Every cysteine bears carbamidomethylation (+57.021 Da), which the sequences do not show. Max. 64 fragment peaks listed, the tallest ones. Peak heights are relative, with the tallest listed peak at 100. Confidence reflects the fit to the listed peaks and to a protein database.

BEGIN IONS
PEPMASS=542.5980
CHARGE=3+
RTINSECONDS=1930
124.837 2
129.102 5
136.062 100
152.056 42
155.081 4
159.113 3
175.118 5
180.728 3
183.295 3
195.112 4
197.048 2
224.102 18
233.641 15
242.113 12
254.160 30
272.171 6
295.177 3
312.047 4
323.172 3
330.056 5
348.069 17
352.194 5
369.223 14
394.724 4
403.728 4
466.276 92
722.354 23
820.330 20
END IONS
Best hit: RPS(ph)VNGEPGSVPPPR
Match confidence: fairly high
Calculated monoisotopic mass: 1624.7723 Da; Share of listed intensity explained: 57%; Bonds covered: 6 of 14; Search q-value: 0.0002; Observed mass: 1624.772 Da; Order taken from the database: R1-P2, S3-E7, P8-V11
Labelled peaks:
* 155.08 = internal PG
* 175.12 = y1
* 195.11 = internal PP
* 224.10 = internal PGS-H2O
* 233.64 = y4^2+
* 242.11 = internal PGS
* 254.16 = b2
* 272.17 = y2
* 352.19 = y3-NH3
* 369.22 = y3
* 394.72 = y8-H2O^2+
* 403.73 = y8^2+
* 466.28 = y4
* 722.35 = b7-H3PO4
* 820.33 = b7

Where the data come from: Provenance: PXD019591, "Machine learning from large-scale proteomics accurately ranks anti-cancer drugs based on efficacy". Organism(s): Homo sapiens. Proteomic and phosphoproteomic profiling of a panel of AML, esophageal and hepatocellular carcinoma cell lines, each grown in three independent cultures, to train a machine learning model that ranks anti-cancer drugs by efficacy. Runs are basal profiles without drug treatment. Recorded for this sample: material: cancer cell line. enzyme=trypsin. Acquired on Q Exactive Plus.